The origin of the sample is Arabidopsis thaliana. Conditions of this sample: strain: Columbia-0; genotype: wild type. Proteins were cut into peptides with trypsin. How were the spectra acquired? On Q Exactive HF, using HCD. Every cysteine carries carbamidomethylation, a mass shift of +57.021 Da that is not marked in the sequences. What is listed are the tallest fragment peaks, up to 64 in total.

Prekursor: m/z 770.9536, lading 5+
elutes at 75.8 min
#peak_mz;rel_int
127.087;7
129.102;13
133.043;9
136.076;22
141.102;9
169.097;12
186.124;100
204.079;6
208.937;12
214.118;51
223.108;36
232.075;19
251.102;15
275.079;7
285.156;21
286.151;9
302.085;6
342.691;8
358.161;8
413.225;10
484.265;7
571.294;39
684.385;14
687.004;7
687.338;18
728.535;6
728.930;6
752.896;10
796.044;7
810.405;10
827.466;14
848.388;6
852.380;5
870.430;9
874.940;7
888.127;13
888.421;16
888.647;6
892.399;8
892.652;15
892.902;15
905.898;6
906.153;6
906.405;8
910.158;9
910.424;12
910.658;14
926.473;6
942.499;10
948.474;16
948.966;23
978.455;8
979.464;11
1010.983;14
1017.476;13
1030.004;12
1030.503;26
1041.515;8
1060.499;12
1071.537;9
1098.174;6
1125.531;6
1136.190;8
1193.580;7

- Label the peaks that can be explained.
  m/z 413.225: y3
m/z 484.265: y4
m/z 571.294: y5
m/z 286.151: y5^2+
m/z 684.385: y6
m/z 342.691: y6^2+
m/z 1041.515: y9
m/z 752.896: y13^2+
m/z 810.405: y14^2+
m/z 874.940: y15^2+
m/z 1010.983: y18^2+
m/z 1060.499: y19^2+
m/z 1193.580: y21^2+
m/z 796.044: y21^3+
m/z 1017.476: y26^3+
m/z 1098.174: y28^3+
m/z 1136.190: y29^3+
m/z 214.118: b2
m/z 285.156: b3
m/z 186.124: a2
m/z 204.079: internal AC-CO
m/z 232.075: internal AC
m/z 275.079: internal CN
m/z 358.161: internal DEI
m/z 133.043: C(cam) immonium
m/z 136.076: Y immonium

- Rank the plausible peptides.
  NVACNNQDCLYLHEVGSQEDSFTKDEIISAHTR - secure

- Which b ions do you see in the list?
  b2 and b3.

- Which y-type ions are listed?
  y3, y4, y5, y6, y9, y13, y14, y15, y18, y19, y21, y26, y28 and y29.

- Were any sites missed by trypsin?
  Missed sites: 1, after K24.

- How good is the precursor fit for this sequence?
  By calculation the m/z is 770.9537, which means an error of -0.2 ppm.